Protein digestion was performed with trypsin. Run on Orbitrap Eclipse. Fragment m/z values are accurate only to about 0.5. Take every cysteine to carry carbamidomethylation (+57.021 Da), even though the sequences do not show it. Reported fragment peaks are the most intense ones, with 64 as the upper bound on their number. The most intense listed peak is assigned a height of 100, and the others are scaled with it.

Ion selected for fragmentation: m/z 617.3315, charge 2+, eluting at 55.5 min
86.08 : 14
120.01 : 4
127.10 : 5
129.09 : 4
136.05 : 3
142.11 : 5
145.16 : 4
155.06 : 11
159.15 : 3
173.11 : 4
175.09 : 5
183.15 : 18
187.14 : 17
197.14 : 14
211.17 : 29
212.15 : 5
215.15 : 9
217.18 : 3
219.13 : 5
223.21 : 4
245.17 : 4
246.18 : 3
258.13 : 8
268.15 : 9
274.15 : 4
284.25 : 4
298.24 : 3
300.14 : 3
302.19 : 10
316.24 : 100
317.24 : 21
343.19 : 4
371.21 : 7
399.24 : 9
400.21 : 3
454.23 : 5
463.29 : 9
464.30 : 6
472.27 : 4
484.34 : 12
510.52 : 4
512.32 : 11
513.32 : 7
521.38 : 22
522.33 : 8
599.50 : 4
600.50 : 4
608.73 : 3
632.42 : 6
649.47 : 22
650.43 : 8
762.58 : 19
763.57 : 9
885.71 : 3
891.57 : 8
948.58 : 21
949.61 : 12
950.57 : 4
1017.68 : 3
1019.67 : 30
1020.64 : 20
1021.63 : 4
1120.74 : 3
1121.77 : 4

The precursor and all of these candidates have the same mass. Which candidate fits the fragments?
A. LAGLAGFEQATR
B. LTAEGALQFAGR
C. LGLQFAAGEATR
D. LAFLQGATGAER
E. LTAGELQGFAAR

Result: E, LTAGELQGFAAR. Count the b and y ions that match: 2 for A, 8 for B, 5 for C, 3 for D and 15 for E.

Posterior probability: 0.99
Ions assigned: 175.09 -> y1 | 187.14 -> a2 | 197.14 -> b2-H2O | 215.15 -> b2 | 268.15 -> b3-H2O | 316.24 -> y6-H2O 2+ | 317.24 -> y3 | 343.19 -> b4 | 454.23 -> b5-H2O | 464.30 -> y4 | 472.27 -> b5 | 510.52 -> y10 2+ | 521.38 -> y5 | 522.33 -> y5 iso1 | 632.42 -> y6-NH3 | 649.47 -> y6 | 650.43 -> y6 iso1 | 762.58 -> y7 | 763.57 -> y7 iso1 | 891.57 -> y8 | 948.58 -> y9 | 949.61 -> y9 iso1 | 1019.67 -> y10 | 1020.64 -> y10 iso1 | 1120.74 -> y11